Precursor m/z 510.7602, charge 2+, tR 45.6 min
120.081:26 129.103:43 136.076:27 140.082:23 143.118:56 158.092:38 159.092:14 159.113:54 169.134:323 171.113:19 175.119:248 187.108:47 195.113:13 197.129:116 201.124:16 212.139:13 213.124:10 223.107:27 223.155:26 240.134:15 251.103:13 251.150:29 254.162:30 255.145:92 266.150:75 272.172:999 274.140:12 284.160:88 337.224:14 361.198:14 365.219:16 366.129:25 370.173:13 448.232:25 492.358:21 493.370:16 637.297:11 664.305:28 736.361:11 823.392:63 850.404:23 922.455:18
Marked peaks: 175.12: y1 +R, 361.20: y2 +W, 448.23: y3 +S, 664.31: y5 +TD, 850.40: y7 +SV, 171.11: b2 +GI, 158.09: y1-NH3, 240.13: b3-H2O, 143.12: a2, 159.09: Imm-W
Peptide candidates: {"GISVTDSWR": "almost certain"}
Elemental formula: C44H69N13O15
Mass error: +2.2 ppm
Share of listed intensity explained: 17%
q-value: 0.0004
Order not fixed by the main ion series: G1-I2, S3-V4, T5-D6

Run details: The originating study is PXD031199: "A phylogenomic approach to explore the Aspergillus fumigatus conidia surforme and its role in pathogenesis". Recorded for this sample: material: conidial surface peptides (trypsin shaving); medium: potato dextrose agar. The sample was digested using trypsin. Recorded on Q Exactive HF.